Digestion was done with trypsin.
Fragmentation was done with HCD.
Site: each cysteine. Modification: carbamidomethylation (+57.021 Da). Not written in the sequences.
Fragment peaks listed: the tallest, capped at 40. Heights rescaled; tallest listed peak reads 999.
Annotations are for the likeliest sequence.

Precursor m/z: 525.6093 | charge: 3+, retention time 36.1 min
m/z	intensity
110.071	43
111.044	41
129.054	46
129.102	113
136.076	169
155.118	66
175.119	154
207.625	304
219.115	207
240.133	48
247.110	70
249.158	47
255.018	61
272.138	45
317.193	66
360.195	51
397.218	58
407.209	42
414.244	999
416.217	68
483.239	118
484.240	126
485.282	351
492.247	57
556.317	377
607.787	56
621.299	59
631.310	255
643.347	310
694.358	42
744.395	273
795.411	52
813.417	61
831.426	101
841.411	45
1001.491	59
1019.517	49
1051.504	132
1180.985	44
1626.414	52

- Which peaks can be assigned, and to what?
  - 175.119: y1+
- 207.625: y4++
- 240.133: int. AAP
- 317.193: y3+
- 397.218: y4-NH3+
- 407.209: b7-H2O++
- 414.244: y4+
- 416.217: b7++
- 485.282: y5+
- 556.317: y6+
- 631.310: b5+
- 643.347: y7+
- 744.395: b6+
- 813.417: b7-H2O+
- 831.426: b7+
- 1001.491: b9-H2O+

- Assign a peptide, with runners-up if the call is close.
  KLMEEISTSAAPAAR (0.99)